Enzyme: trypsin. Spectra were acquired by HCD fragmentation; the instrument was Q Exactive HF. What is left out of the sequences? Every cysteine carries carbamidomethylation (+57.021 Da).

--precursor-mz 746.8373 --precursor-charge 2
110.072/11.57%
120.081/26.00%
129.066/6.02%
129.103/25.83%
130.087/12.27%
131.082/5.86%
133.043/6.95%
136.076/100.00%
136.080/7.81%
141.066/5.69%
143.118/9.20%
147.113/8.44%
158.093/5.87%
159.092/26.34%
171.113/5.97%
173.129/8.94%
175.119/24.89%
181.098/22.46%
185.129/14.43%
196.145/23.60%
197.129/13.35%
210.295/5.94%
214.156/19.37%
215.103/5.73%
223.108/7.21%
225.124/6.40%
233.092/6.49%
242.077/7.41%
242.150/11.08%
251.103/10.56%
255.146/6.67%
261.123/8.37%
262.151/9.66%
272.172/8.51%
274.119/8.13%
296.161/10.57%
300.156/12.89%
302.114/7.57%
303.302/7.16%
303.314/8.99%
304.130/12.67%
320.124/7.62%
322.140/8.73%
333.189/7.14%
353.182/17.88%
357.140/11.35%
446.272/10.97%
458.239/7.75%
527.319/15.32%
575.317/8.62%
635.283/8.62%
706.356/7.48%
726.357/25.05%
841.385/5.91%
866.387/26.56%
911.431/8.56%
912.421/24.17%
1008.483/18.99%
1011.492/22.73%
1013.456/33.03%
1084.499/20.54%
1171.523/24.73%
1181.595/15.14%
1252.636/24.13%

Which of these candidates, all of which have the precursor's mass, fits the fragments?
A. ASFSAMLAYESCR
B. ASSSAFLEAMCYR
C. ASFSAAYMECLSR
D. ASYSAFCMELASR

D
b and y ions matched: 1 for A, 1 for B, 2 for C and 11 for D.

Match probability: 99%
Assignments: 136.076 Y immonium; 1013.456 y8; 866.387 y7; 120.081 F immonium; 175.119 y1; 1171.523 y10; 1084.499 y9; 304.130 b3-H2O; 446.272 y4; 262.151 y2; 322.140 b3; 575.317 y5; 706.356 y6; 333.189 y3; 133.043 C(cam) immonium; 158.093 y1-NH3; 131.082 a2; 141.066 b2-H2O